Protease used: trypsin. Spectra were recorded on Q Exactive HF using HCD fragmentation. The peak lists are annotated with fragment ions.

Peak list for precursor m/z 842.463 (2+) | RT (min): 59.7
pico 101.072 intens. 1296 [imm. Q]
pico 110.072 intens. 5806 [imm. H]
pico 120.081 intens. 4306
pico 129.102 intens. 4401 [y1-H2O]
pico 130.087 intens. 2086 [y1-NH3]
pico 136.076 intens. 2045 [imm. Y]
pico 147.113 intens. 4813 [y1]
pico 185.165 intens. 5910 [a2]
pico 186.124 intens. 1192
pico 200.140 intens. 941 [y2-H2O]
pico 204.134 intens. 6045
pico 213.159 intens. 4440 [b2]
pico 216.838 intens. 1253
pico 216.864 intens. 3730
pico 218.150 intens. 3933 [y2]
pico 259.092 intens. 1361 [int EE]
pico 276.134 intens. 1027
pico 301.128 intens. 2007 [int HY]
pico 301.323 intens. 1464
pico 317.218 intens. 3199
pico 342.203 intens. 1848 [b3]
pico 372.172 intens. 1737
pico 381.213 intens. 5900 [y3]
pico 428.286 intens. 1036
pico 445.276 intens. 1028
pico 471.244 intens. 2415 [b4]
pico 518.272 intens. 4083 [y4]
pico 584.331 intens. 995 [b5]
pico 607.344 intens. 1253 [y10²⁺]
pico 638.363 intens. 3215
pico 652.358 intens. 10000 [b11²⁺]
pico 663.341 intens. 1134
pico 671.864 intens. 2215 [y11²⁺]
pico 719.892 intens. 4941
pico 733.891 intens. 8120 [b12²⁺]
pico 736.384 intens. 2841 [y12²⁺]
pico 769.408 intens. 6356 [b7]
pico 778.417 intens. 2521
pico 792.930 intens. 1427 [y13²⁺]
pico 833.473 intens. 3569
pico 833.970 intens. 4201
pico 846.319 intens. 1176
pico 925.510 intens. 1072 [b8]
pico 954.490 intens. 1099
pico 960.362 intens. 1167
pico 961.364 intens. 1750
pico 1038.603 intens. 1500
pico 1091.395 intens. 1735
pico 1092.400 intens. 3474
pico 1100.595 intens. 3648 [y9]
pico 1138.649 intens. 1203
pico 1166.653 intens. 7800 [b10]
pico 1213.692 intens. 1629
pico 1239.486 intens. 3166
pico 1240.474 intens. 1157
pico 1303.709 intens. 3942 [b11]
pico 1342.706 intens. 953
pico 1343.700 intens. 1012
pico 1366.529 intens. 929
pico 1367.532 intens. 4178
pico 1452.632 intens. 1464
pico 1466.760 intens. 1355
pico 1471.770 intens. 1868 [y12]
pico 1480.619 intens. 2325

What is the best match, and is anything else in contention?
VLEELGQRLQHYAK
Confidence: 0.99

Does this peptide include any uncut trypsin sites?
1 left uncut: after R8.

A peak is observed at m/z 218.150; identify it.
Peak m/z 218.150 -> y2: the last 2 residues (AK), charge 1+.

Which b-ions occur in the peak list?
b2, b3, b4, b5, b7, b8, b10, b11 and b12.